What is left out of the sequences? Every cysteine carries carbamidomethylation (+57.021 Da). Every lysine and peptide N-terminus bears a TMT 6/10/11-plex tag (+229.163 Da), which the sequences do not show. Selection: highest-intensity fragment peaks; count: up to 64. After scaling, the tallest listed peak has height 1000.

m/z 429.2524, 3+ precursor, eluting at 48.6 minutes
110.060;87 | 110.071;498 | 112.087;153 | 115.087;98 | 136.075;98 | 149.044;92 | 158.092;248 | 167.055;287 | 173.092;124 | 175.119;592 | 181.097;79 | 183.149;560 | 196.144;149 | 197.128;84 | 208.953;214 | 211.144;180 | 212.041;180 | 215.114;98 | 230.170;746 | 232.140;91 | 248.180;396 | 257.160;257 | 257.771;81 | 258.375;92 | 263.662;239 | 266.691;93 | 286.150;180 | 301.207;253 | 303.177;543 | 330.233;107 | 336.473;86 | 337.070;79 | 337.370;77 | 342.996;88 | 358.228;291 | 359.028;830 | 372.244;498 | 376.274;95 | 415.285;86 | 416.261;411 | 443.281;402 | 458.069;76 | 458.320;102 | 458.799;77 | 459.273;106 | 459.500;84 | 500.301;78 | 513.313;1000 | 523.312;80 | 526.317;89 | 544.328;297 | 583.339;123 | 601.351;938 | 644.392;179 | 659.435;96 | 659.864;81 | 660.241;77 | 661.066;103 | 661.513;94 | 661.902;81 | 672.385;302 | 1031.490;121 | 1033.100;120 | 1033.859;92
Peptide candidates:
  AAATGATPIAGR (99%)
Chemical formula: C52[13C]4H97N16[15N]O17
Calculated mass: 1284.7353 Da
Precursor mass error: +0.1 ppm
Matched intensity: 59%
From protein: Small ribosomal subunit protein uS2 (Rpsa, P14206)
Residues: 91-102
Species: Mus musculus
Peptide ends: one end was not made by the enzyme
Order taken from the database: none
Fragment assignments: 513.313 [y5], 601.351 [b5], 230.170 [intact tag], 175.119 [y1], 183.149 [PI-CO internal], 303.177 [y3], 372.244 [b2], 416.261 [y4], 443.281 [b3], 672.385 [b6], 544.328 [b4], 257.160 [y5++], 301.207 [b1], 158.092 [y1-NH3], 286.150 [y3-NH3], 211.144 [PI internal], 644.392 [a6], 112.087 [imm. R-NH3], 173.092 [AT internal], 583.339 [b5-H2O], 215.114 [y2-NH3], 232.140 [y2], 526.317 [b4-H2O], 415.285 [a3]

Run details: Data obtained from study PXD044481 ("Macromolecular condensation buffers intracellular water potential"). Biological source: Mus musculus. The sample: material: primary lung fibroblasts; tmt channels: control, hypoosmotic, hyperosmotic, low temperature, high temperature (duplicates) mixed in one run. The sample was digested using trypsin. The peptide ions were fragmented by HCD; the mass spectrometer was Q Exactive.